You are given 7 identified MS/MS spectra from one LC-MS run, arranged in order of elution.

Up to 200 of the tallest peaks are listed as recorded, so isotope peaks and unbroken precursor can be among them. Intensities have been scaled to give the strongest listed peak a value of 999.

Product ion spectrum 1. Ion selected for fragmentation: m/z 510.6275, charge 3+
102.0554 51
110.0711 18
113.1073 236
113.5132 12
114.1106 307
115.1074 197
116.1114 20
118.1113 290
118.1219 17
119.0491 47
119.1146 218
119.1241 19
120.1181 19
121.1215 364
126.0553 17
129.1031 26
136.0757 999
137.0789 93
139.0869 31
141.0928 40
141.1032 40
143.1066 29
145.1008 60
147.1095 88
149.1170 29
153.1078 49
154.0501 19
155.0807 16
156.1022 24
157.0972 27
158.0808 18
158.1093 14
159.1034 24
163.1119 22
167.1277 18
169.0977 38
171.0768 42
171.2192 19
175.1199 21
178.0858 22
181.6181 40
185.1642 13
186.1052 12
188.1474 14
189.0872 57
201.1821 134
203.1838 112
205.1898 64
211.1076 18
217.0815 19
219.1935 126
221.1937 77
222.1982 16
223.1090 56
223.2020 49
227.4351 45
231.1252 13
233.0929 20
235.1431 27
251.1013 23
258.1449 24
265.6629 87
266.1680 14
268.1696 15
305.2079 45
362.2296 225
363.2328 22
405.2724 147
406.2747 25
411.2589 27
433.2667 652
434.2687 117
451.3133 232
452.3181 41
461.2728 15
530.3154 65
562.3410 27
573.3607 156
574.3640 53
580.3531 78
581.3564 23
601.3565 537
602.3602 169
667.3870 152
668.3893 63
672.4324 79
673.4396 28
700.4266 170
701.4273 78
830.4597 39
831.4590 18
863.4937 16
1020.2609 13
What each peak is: 102.0554: imm(E); 113.1073: tag reporter; 114.1106: tag reporter; 115.1074: tag reporter; 116.1114: tag reporter; 118.1113: tag reporter; 118.1219: tag reporter; 119.1146: tag reporter; 120.1181: tag reporter; 121.1215: tag reporter; 136.0757: imm(Y); 137.0789: imm(Y) isotope; 189.0872: internal SE-CO; 217.0815: internal SE; 251.1013: internal YS; 305.2079: cleaved tag; 362.2296: b1; 363.2328: b1 isotope; 405.2724: a2; 406.2747: a2 isotope; 433.2667: b2; 434.2687: b2 isotope; 451.3133: y1; 452.3181: y1 isotope; 530.3154: b3; 562.3410: y2-H2O; 573.3607: a4; 574.3640: a4 isotope; 580.3531: y2; 581.3564: y2 isotope; 601.3565: b4; 602.3602: b4 isotope; 667.3870: y3; 668.3893: y3 isotope; 672.4324: a5; 673.4396: a5 isotope; 700.4266: b5; 701.4273: b5 isotope; 830.4597: y4; 831.4590: y4 isotope; 863.4937: b6
Match: (+304.21)-GAPAVYSEK(+304.21) - confident, 99%
Precursor mass error: -6.8 ppm

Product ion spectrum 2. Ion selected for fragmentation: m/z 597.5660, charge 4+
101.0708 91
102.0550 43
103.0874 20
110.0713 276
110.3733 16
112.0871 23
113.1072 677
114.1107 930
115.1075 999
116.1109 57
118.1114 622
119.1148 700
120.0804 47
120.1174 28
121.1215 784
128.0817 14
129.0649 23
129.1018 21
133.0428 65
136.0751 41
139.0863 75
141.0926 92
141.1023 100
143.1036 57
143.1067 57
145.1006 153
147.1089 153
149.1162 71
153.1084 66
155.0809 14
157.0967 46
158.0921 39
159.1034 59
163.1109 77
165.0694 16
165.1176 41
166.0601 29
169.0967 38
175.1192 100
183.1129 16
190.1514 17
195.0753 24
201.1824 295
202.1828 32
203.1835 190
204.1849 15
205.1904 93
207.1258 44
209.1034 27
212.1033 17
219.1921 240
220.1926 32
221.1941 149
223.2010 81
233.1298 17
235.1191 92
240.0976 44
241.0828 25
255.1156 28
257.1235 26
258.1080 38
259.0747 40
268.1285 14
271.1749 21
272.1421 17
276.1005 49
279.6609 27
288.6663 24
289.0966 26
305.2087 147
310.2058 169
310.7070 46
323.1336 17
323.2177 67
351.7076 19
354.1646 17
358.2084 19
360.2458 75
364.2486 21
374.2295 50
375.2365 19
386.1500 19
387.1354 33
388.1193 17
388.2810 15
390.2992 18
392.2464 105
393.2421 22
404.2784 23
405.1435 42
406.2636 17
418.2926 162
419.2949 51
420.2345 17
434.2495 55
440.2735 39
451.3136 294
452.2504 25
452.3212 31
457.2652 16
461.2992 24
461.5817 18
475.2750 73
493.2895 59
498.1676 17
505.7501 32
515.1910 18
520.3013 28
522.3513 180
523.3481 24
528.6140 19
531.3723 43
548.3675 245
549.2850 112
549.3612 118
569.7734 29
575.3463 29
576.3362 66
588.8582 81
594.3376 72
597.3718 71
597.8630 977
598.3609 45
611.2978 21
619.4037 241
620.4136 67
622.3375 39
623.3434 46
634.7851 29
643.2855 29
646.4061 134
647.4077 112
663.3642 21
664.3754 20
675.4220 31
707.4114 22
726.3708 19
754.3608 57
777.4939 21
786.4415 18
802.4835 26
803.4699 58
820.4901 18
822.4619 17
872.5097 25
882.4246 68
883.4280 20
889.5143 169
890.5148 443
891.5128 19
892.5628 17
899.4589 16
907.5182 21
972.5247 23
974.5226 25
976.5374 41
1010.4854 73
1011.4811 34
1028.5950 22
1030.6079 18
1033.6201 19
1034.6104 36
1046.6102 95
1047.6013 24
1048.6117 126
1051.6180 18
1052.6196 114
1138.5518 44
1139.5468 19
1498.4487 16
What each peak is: 101.0708: imm(Q); 102.0550: imm(E); 113.1072: tag reporter; 114.1107: tag reporter; 115.1075: tag reporter; 116.1109: tag reporter; 118.1114: tag reporter; 119.1148: tag reporter; 120.1174: tag reporter; 121.1215: tag reporter; 133.0428: imm(C(cam)); 305.2087: cleaved tag; 310.2058: y3++; 310.7070: y3++ isotope; 364.2486: a1; 392.2464: b1; 451.3136: y1; 452.3212: y1 isotope; 475.2750: b2-H2O; 493.2895: b2; 522.3513: y2; 594.3376: b3; 619.4037: y3; 726.3708: a4; 754.3608: b4; 882.4246: b5; 883.4280: b5 isotope; 1010.4854: b6; 1011.4811: b6 isotope; 1138.5518: b7; 1139.5468: b7 isotope
Match: (+304.21)-STTC(+57.02)QQQM(+15.99)QELLPAK(+304.21) - confident, 99%
Precursor mass error: -4.1 ppm

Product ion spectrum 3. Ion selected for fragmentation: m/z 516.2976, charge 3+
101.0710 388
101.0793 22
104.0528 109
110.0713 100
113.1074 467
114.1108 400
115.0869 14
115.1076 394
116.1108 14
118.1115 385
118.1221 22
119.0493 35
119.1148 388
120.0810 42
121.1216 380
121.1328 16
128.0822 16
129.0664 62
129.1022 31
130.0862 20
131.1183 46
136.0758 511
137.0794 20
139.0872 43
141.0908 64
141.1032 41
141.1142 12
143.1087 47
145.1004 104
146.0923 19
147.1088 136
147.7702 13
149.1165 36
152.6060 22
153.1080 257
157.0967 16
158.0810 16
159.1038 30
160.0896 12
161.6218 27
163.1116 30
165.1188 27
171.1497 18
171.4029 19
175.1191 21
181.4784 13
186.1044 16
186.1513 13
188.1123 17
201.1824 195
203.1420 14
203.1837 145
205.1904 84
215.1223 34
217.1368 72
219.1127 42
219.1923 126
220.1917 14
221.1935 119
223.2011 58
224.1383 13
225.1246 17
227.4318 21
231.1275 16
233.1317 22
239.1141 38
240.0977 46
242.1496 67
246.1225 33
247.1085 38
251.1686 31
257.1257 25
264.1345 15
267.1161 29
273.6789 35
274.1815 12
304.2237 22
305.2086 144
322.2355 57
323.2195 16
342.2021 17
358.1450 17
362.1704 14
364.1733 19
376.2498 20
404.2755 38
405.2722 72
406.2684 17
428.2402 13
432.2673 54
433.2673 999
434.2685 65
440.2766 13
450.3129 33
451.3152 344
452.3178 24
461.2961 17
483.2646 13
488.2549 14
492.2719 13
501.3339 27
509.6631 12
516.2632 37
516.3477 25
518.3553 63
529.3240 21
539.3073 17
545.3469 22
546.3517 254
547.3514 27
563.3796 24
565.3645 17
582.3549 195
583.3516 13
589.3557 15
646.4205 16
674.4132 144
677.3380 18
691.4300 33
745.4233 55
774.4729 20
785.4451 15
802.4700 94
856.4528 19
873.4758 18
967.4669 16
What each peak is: 101.0710: imm(Q); 104.0528: imm(M); 113.1074: tag reporter; 114.1108: tag reporter; 115.1076: tag reporter; 116.1108: tag reporter; 118.1115: tag reporter; 118.1221: tag reporter; 119.1148: tag reporter; 121.1216: tag reporter; 136.0758: imm(Y); 137.0794: imm(Y) isotope; 242.1496: internal IQ; 305.2086: cleaved tag; 405.2722: a1; 433.2673: b1; 434.2685: b1 isotope; 451.3152: y1; 452.3178: y1 isotope; 518.3553: a2; 529.3240: b2-NH3; 546.3517: b2; 547.3514: b2 isotope; 582.3549: y2; 646.4205: a3; 674.4132: b3; 745.4233: y3; 774.4729: a4; 785.4451: b4-NH3; 802.4700: b4; 856.4528: y4-NH3; 873.4758: y4
Match: (+304.21)-QIQQYMK(+304.21) - confident, 99%
Precursor mass error: -5.7 ppm

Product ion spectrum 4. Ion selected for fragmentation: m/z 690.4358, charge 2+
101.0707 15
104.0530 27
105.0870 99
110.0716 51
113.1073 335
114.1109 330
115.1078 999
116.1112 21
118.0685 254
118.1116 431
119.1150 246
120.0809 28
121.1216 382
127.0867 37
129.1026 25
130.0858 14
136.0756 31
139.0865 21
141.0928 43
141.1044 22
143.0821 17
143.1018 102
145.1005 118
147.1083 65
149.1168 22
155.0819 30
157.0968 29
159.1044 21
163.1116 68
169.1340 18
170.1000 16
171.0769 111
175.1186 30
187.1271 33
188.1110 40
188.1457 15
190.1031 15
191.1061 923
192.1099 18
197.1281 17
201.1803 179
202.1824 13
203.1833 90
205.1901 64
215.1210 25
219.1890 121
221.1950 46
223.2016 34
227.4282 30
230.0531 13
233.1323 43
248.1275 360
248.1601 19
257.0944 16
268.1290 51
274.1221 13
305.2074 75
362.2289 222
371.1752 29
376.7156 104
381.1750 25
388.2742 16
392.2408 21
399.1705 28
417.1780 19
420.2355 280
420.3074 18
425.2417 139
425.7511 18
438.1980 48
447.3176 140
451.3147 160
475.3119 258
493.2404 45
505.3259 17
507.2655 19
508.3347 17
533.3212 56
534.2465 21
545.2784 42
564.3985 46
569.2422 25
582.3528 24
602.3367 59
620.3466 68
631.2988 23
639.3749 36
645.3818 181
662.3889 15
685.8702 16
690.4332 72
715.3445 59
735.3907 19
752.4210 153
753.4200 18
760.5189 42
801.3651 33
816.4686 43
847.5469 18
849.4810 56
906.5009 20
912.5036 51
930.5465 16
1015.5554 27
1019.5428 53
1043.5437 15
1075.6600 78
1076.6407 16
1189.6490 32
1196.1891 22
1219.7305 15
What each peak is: 113.1073: tag reporter; 114.1109: tag reporter; 115.1078: tag reporter; 116.1112: tag reporter; 118.1116: tag reporter; 119.1150: tag reporter; 121.1216: tag reporter; 305.2074: cleaved tag; 392.2408: a1; 420.2355: b1; 451.3147: y1; 505.3259: a2; 533.3212: b2; 564.3985: y2; 602.3367: b3-H2O; 620.3466: b3; 690.4332: p++; 760.5189: y4; 816.4686: b5; 847.5469: y5
Match: (+304.21)-DISPVLK(+304.21) - probable, 85%
Precursor mass error: -5.4 ppm

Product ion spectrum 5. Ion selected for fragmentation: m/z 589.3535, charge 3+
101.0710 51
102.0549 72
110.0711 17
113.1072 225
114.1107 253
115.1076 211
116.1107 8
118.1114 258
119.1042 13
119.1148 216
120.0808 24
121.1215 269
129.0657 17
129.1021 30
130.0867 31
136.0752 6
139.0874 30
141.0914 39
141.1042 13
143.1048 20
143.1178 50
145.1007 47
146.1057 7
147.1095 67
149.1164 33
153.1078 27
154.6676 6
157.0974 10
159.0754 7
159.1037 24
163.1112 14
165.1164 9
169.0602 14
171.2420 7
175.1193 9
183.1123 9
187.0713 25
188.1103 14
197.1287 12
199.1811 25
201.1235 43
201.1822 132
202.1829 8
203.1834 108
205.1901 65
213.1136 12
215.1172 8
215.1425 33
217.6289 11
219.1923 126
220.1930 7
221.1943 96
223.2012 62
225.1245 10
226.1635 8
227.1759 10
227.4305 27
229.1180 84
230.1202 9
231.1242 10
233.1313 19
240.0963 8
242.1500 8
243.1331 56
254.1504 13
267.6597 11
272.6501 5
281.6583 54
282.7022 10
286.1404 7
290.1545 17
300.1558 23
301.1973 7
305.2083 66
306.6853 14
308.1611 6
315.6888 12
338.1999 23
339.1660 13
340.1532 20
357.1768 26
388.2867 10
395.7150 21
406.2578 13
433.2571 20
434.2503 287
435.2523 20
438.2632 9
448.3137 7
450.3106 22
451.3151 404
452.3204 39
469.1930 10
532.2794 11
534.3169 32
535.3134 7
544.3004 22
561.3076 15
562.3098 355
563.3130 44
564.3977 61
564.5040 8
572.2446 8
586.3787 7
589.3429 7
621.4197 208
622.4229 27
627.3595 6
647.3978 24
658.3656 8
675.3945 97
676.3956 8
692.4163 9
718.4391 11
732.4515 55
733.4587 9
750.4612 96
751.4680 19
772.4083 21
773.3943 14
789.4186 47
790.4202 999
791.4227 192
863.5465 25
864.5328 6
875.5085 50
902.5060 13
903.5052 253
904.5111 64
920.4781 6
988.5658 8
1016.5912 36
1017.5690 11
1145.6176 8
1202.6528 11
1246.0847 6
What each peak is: 101.0710: imm(Q); 102.0549: imm(E); 113.1072: tag reporter; 114.1107: tag reporter; 115.1076: tag reporter; 116.1107: tag reporter; 118.1114: tag reporter; 119.1042: tag reporter; 119.1148: tag reporter; 121.1215: tag reporter; 159.0754: internal EG-CO; 169.0602: internal EG-H2O; 187.0713: internal EG; 199.1811: internal II-CO; 201.1235: internal ID-CO; 226.1635: y1++; 227.1759: internal II; 229.1180: internal ID; 230.1202: internal ID isotope; 242.1500: internal QI; 243.1331: internal IE; 282.7022: y2++; 300.1558: internal IEG; 305.2083: cleaved tag; 357.1768: internal QID; 406.2578: a1; 434.2503: b1; 435.2523: b1 isotope; 451.3151: y1; 452.3204: y1 isotope; 534.3169: a2; 544.3004: b2-H2O; 562.3098: b2; 563.3130: b2 isotope; 564.3977: y2; 621.4197: y3; 622.4229: y3 isotope; 647.3978: a3; 658.3656: b3-NH3; 675.3945: b3; 676.3956: b3 isotope; 732.4515: y4-H2O; 733.4587: y4-H2O isotope; 750.4612: y4; 751.4680: y4 isotope; 772.4083: b4-H2O; 773.3943: b4-NH3; 790.4202: b4; 791.4227: b4 isotope; 863.5465: y5; 875.5085: a5; 903.5052: b5; 904.5111: b5 isotope; 1016.5912: b6; 1145.6176: b7; 1202.6528: b8
Match: (+304.21)-EQIDIIEGIK(+304.21) - confident, 99%
Precursor mass error: -3.4 ppm

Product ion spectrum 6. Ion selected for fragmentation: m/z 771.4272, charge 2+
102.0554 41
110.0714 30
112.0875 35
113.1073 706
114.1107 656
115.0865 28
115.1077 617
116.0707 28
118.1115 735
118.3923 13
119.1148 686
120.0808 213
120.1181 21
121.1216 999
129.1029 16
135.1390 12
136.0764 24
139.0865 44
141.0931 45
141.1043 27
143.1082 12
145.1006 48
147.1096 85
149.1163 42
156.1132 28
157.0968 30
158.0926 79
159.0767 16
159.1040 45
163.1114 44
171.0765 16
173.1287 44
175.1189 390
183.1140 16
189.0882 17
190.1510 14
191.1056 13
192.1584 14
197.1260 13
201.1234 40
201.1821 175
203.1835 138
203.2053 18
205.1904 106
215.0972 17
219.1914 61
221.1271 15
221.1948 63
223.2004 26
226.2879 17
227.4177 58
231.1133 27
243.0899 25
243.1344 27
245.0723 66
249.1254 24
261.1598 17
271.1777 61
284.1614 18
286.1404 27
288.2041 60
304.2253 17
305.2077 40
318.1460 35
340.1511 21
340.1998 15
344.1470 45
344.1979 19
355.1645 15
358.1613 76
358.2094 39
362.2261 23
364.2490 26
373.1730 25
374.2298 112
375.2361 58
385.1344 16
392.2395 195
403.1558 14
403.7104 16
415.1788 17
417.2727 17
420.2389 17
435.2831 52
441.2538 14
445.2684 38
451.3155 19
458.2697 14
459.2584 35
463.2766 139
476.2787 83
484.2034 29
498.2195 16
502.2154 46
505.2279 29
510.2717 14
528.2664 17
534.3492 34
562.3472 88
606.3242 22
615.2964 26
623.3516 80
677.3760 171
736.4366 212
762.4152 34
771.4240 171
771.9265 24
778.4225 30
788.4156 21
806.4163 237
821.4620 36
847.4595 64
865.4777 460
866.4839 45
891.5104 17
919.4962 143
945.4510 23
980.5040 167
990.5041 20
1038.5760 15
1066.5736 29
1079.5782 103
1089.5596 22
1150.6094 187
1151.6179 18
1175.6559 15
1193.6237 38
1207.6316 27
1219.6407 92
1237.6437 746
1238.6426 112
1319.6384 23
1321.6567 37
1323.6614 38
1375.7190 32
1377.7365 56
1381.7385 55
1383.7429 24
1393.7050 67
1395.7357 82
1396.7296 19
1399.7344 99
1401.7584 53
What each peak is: 102.0554: imm(E); 112.0875: imm(R-NH3); 113.1073: tag reporter; 114.1107: tag reporter; 115.1077: tag reporter; 118.1115: tag reporter; 119.1148: tag reporter; 120.1181: tag reporter; 121.1216: tag reporter; 158.0926: y1-NH3; 171.0765: internal TS-H2O; 173.1287: internal SL-CO; 175.1189: y1; 183.1140: internal SL-H2O; 189.0882: internal TS; 201.1234: internal SL; 221.1271: internal FT-CO; 231.1133: internal FT-H2O; 243.1344: internal EL; 249.1254: internal FT; 261.1598: internal LF; 271.1777: y2-NH3; 286.1404: internal AVD; 288.2041: y2; 340.1511: internal DEL-H2O; 344.1470: internal VDE; 358.1613: internal DEL; 358.2094: y3-NH3; 364.2490: a1; 392.2395: b1; 415.1788: internal AVDE; 435.2831: a2; 445.2684: b2-H2O; 458.2697: y4-H2O; 459.2584: y4-NH3; 463.2766: b2; 476.2787: y4; 505.2279: internal DELF; 534.3492: a3; 562.3472: b3; 606.3242: y5-NH3; 623.3516: y5; 677.3760: b4; 736.4366: y6; 762.4152: p-H2O++; 771.4240: p++; 771.9265: p++ isotope; 778.4225: a5; 788.4156: b5-H2O; 806.4163: b5; 847.4595: y7-H2O; 865.4777: y7; 866.4839: y7 isotope; 891.5104: a6; 919.4962: b6; 980.5040: y8; 1038.5760: a7; 1066.5736: b7; 1079.5782: y9; 1150.6094: y10; 1151.6179: y10 isotope
Match: (+304.21)-SAVDELFTSLR - confident, 99%
Precursor mass error: -0.3 ppm

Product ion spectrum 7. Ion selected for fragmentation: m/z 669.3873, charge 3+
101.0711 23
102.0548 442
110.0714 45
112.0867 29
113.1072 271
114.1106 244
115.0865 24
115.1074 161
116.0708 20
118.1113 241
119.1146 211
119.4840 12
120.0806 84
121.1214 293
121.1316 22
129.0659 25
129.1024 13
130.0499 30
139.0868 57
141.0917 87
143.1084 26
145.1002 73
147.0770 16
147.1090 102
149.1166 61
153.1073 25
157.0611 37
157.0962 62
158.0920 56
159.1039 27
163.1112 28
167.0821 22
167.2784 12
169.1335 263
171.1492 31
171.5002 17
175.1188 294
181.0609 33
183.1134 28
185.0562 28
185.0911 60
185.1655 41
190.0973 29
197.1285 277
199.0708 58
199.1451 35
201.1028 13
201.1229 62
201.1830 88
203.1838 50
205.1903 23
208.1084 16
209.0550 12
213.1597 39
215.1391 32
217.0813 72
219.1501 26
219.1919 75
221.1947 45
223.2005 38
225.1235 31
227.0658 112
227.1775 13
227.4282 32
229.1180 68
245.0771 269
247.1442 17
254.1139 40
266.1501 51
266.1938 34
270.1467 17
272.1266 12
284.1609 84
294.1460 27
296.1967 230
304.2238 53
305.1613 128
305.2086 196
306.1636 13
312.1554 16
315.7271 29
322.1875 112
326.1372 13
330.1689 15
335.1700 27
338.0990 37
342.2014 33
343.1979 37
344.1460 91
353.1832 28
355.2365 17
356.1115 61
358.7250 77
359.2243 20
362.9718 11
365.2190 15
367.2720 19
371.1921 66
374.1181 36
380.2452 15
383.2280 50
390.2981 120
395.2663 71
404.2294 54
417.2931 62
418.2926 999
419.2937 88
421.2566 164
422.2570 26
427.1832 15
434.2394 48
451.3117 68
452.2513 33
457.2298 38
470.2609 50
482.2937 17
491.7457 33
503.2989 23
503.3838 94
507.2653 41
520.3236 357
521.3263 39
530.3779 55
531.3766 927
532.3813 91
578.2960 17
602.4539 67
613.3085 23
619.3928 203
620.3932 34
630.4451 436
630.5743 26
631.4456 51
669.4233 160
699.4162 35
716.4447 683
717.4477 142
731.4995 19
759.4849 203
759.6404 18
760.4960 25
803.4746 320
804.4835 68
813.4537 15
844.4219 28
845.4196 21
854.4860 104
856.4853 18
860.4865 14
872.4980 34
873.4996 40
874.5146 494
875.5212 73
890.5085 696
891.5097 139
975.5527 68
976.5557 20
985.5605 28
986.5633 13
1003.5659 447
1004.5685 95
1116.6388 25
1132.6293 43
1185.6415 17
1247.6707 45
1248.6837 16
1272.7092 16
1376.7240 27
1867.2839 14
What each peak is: 102.0548: imm(E); 112.0867: imm(R-NH3); 113.1072: tag reporter; 114.1106: tag reporter; 115.1074: tag reporter; 118.1113: tag reporter; 119.1146: tag reporter; 121.1214: tag reporter; 157.0962: internal SP-CO; 158.0920: y1-NH3; 167.0821: internal SP-H2O; 169.1335: internal PV-CO; 171.1492: internal VV-CO; 175.1188: y1; 183.1134: internal LS-H2O; 185.0911: internal SP; 185.1655: internal LV-CO; 197.1285: internal PV; 199.1451: internal VV; 201.1229: internal LS; 213.1597: internal LV; 217.0813: internal ED-CO; 219.1501: internal VF-CO; 227.0658: internal ED-H2O; 229.1180: internal VE; 245.0771: internal ED; 247.1442: internal VF; 266.1501: internal SPV-H2O; 284.1609: internal SPV; 296.1967: internal PVV; 305.1613: y2-NH3; 306.1636: y2-NH3 isotope; 322.1875: y2; 326.1372: internal VED-H2O; 342.2014: internal LVE; 344.1460: internal VED; 356.1115: internal EDE-H2O; 358.7250: y6++; 359.2243: y6++ isotope; 371.1921: internal SSPV; 374.1181: internal EDE; 383.2280: internal SPVV; 390.2981: a1; 395.2663: internal PVVV; 404.2294: y3-NH3; 418.2926: b1; 419.2937: b1 isotope; 421.2566: y3; 422.2570: y3 isotope; 457.2298: internal LVED; 503.2989: y4-NH3; 503.3838: a2; 520.3236: y4; 521.3263: y4 isotope; 531.3766: b2; 532.3813: b2 isotope; 602.4539: a3; 619.3928: y5; 620.3932: y5 isotope; 630.4451: b3; 631.4456: b3 isotope; 699.4162: y6-NH3; 716.4447: y6; 717.4477: y6 isotope; 731.4995: a4; 759.4849: b4; 803.4746: y7; 804.4835: y7 isotope; 872.4980: y8-H2O; 873.4996: y8-NH3; 874.5146: b5; 875.5212: b5 isotope; 890.5085: y8; 891.5097: y8 isotope; 985.5605: b6-H2O; 986.5633: b6-H2O isotope; 1003.5659: b6; 1004.5685: b6 isotope; 1116.6388: b7; 1132.6293: y10; 1247.6707: y11; 1248.6837: y11 isotope; 1272.7092: b9-H2O; 1376.7240: y12
Match: (+304.21)-ILVEDELSSPVVVFR - confident, 99%
Precursor mass error: -0.1 ppm

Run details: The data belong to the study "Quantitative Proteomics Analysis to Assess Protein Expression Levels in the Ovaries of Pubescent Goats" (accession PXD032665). Sampled organism(s): Capra hircus. The sample: strain: Anhui white goat; material: ovary; itraq mix: prepubertal and pubertal ovaries. Protein digestion was performed with trypsin. Source instrument: Q Exactive HF.